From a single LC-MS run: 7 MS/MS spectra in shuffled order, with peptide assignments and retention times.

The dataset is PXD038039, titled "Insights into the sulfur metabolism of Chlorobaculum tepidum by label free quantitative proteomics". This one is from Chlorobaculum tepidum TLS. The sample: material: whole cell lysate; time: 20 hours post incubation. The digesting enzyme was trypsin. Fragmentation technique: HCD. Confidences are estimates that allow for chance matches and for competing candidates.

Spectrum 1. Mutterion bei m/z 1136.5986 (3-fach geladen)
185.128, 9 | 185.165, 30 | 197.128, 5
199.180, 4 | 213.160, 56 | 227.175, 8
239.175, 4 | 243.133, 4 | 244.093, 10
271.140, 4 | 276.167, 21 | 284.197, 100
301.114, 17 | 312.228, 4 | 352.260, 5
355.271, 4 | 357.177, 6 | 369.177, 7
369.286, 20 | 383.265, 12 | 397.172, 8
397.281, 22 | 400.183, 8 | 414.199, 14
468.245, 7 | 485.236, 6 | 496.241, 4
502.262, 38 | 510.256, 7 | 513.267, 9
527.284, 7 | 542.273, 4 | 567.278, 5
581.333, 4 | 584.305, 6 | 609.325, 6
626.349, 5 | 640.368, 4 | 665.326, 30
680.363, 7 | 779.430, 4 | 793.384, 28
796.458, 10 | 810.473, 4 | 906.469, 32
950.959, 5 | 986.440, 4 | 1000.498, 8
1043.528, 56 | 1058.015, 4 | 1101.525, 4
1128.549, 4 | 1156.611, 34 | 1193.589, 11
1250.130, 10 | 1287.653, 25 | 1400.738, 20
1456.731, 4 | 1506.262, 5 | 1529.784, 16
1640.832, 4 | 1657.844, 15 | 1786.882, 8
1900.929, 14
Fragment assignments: y2 +TR at 276.167, y4 +PE at 502.262, y5 +Y at 665.326, y6 +Q at 793.384, y7 +L at 906.469, y8 +H at 1043.528, y9 +L at 1156.611, y10 +M at 1287.653, y11 +L at 1400.738, y12 +E at 1529.784, y13 +Q at 1657.844, y14 +E at 1786.882, y15 +N at 1900.929, y15²⁺ at 950.959, y16²⁺ +V at 1000.498, y17²⁺ +D at 1058.015, y18²⁺ +S at 1101.525, y20²⁺ +LA at 1193.589, y21²⁺ +I at 1250.130, y25²⁺ at 1456.731, y26²⁺ +V at 1506.262, b2 +IV at 213.160, b3 +A at 284.197, b4 +I at 397.281, b8 at 796.458, y4-NH3 at 485.236, y8-H2O²⁺ at 513.267, b8-NH3 at 779.430, a2 at 185.165, a4 at 369.286, int AI at 185.128, int II-CO at 199.180, int II at 227.175, int EI at 243.133, int NE at 244.093, int VGN at 271.140, int GNE at 301.114, int NEI at 357.177, int VAIV at 383.265, int VGNE at 400.183, int GNEI at 414.199, int HLQY at 542.273
Top hit: IVAIVGNEIILASDVNEQELMLHLQYPETR, 0.99
Recorded at 177.8 min

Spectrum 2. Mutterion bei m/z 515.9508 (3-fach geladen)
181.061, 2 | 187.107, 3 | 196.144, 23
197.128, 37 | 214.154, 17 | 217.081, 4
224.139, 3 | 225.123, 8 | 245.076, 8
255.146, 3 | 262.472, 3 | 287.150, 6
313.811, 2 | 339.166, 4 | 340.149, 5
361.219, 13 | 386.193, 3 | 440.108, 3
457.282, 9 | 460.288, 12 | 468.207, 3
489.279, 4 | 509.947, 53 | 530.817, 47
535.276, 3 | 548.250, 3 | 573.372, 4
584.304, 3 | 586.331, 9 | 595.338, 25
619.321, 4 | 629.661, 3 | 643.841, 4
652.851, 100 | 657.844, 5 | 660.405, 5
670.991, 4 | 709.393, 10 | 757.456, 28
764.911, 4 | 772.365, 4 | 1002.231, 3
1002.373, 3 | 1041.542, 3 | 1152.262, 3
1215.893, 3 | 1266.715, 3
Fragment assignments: y3 +SVR at 361.219, y4 +V at 460.288, y5 +L at 573.372, y6 +S at 660.405, y7 +P at 757.456, y8²⁺ +R at 457.282, y9²⁺ +F at 530.817, y10²⁺ +E at 595.338, y11²⁺ +D at 652.851, y12²⁺ +I at 709.393, y10-H2O²⁺ at 586.331, y11-H2O²⁺ at 643.841, b2-H2O at 224.139, b2-NH3 at 225.123, b3-H2O at 339.166, b3-NH3 at 340.149, b4-H2O at 468.207, b6-NH3 at 772.365, b6-H2O²⁺ at 386.193, a2 at 214.154, p-H2O³⁺ at 509.947, int VS at 187.107, int DE-CO at 217.081, int DE at 245.076, int DEFR at 548.250
Top hit: QIDEFRPSLVSVR, 0.99
Recorded at 112.2 min

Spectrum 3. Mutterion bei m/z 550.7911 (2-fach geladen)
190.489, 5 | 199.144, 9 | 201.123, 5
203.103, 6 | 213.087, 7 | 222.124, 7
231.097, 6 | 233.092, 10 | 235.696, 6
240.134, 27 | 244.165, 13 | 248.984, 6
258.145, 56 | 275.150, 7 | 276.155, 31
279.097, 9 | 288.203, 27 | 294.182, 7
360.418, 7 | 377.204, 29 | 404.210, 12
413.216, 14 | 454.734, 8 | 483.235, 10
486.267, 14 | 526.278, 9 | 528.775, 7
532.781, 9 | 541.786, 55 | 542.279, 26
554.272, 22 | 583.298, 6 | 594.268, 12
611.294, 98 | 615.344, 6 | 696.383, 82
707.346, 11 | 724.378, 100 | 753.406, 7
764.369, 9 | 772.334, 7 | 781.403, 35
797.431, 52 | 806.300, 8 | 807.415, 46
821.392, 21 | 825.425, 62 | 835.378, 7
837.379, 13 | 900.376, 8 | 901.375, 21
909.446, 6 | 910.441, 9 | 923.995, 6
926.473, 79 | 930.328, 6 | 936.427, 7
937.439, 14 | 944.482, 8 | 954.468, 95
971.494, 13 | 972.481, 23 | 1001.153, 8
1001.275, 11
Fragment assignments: y2 +EK at 276.155, y3 +T at 377.204, y7 at 781.403, b3 +RYY at 483.235, b4 +A at 554.272, b5 +G at 611.294, b6 +L at 724.378, b7 +T at 825.425, b7²⁺ at 413.216, b8 +E at 954.468, y2-H2O at 258.145, b5-NH3 at 594.268, b6-NH3 at 707.346, b7-H2O at 807.415, b7-H2O²⁺ at 404.210, b8-NH3 at 937.439, a4 at 526.278, a5 at 583.298, a6 at 696.383, a7 at 797.431, a8 at 926.473, p-H2O²⁺ at 541.786, p-NH3²⁺ at 542.279, int TE-CO at 203.103, int TE-H2O at 213.087, int TE at 231.097
Top hit: RYYAGLTEK, 0.99
Recorded at 58.2 min

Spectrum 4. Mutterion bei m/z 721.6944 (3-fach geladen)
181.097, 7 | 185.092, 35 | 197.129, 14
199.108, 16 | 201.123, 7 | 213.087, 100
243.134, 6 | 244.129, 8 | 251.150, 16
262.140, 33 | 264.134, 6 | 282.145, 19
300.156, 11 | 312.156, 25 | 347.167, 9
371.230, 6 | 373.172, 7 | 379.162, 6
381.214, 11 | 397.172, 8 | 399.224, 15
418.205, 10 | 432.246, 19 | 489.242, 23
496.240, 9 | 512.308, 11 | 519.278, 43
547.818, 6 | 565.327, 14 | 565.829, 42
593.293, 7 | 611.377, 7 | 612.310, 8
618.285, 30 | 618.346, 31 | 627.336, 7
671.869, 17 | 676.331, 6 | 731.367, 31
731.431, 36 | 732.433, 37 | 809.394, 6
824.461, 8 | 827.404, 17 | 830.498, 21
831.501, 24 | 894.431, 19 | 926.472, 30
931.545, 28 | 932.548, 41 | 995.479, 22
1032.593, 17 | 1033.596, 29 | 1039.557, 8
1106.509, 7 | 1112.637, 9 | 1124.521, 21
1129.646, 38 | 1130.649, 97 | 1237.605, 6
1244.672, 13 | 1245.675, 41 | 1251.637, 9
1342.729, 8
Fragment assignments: y3 +GDR at 347.167, y4 +A at 418.205, y5 +A at 489.242, y6 +E at 618.285, y7 +L at 731.367, y8 +Y at 894.431, y9 +T at 995.479, y10 +E at 1124.521, y11 +L at 1237.605, b2 +LH at 251.150, b5 +PYT at 612.310, b7 +SQ at 827.404, b8 +V at 926.472, b9 +L at 1039.557, y10-H2O at 1106.509, b7-H2O at 809.394, b11-H2O at 1251.637, int PYTSQV at 676.331
Top hit: LHPYTSQVLETYLEAAGDR, 0.99
Recorded at 151.8 min

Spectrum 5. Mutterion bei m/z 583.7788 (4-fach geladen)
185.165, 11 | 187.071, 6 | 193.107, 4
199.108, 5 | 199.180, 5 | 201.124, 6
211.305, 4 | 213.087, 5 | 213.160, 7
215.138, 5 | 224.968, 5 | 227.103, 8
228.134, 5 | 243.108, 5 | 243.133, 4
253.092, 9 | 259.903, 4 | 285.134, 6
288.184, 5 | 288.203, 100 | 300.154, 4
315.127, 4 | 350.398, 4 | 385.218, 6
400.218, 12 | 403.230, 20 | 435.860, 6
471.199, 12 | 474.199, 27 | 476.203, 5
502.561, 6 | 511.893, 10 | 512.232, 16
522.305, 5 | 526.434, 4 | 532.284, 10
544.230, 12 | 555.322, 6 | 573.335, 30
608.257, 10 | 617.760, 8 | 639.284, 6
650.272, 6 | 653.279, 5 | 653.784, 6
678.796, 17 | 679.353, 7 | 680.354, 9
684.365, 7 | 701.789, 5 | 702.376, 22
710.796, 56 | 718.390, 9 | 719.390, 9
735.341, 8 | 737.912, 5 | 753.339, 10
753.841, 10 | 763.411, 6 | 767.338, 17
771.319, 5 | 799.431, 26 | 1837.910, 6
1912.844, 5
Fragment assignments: y2 +IR at 288.203, y3 +D at 403.230, y5 +GL at 573.335, y6 +E at 702.376, y7 +P at 799.431, y7²⁺ at 400.218, b2 +DA at 187.071, b4 +FH at 471.199, b5 +H at 608.257, b6 +Y at 771.319, b10²⁺ at 653.279, b10³⁺ at 435.860, b11²⁺ +D at 710.796, b11³⁺ at 474.199, b12²⁺ +L at 767.338, b12³⁺ at 511.893, y3-H2O at 385.218, y5-H2O at 555.322, y6-H2O at 684.365, b11-H2O²⁺ at 701.789, int PE-CO at 199.108, int PE at 227.103, int HD at 253.092, int FH at 285.134, int EGL at 300.154, int PEGLD at 512.232, b10²⁺+i at 653.784
Top hit: DAFHHYIM[Oxidation]HHDLPEGLDIR, 0.99
Recorded at 137.3 min

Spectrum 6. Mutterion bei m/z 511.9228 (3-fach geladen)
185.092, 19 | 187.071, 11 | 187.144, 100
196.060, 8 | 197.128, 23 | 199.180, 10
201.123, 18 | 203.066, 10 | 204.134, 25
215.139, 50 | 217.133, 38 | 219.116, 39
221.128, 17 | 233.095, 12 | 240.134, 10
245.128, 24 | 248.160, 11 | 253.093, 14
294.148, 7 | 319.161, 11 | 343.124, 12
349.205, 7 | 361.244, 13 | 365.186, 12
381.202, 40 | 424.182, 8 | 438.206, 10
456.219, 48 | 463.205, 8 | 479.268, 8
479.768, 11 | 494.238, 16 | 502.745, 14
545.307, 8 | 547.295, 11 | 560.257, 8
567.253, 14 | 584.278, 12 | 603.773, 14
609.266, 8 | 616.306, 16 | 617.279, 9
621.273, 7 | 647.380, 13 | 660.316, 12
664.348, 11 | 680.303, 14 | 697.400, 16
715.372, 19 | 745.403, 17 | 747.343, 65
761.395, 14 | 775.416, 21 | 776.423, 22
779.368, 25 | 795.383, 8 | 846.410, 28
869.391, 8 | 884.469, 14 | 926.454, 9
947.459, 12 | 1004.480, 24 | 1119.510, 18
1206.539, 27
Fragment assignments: y2 +GK at 204.134, y3 +D at 319.161, y4 +H at 456.219, y5 +Q at 584.278, y6 +Y at 747.343, y7 +V at 846.410, y8 +T at 947.459, y9 +G at 1004.480, y9²⁺ at 502.745, y10 +D at 1119.510, y10²⁺ at 560.257, y11 +S at 1206.539, y11²⁺ at 603.773, y12²⁺ +L at 660.316, b2 +LT at 215.139, y4-H2O at 438.206, y5-NH3 at 567.253, b2-H2O at 197.128, a2 at 187.144, int LS at 201.123, int SD at 203.066, int HD at 253.093
Top hit: LTLSDGTVYQHDGK, 0.99
Recorded at 71.6 min

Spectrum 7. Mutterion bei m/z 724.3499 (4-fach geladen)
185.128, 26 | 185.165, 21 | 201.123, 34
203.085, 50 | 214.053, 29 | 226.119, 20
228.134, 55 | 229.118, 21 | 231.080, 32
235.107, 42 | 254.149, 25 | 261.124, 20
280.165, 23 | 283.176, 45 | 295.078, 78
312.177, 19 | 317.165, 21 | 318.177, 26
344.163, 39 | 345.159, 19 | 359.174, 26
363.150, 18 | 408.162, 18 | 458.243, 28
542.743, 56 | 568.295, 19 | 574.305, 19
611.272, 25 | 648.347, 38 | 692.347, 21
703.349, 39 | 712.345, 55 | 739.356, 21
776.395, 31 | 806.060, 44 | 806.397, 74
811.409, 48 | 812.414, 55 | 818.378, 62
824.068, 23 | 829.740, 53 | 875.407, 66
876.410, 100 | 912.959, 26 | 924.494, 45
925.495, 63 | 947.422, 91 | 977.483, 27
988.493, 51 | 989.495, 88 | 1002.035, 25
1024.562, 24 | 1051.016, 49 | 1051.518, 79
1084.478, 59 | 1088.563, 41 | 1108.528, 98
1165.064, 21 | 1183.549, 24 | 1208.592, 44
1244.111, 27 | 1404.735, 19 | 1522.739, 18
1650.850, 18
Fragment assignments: y2 +HR at 312.177, y4 +YV at 574.305, y5 +E at 703.349, y6 +D at 818.378, y7 +E at 947.422, y8 +H at 1084.478, y8²⁺ at 542.743, y9 +V at 1183.549, y14²⁺ at 912.959, y15²⁺ +E at 977.483, y16²⁺ +F at 1051.016, y17²⁺ +D at 1108.528, y17³⁺ at 739.356, y18²⁺ +L at 1165.064, y19²⁺ +S at 1208.592, y19³⁺ at 806.060, y20²⁺ +A at 1244.111, y20³⁺ at 829.740, b2 +M[Oxidation]M[Oxidation] at 295.078, b3 +L at 408.162, b2-CH4SO at 231.080, b3-CH4SO at 344.163, y19³⁺+i at 806.397, y16²⁺+i at 1051.518
Top hit: M[Oxidation]M[Oxidation]LASLDFEFRPQIVHEDEYVHR, 0.90
Apparently also in the isolation window: LGGMVLYGIM[Oxidation]GYR [z=2] - b3 at 228.134, b4 at 359.174, b5 at 458.243, y6 at 712.345, y7 at 875.407, y8 at 988.493
Recorded at 143.4 min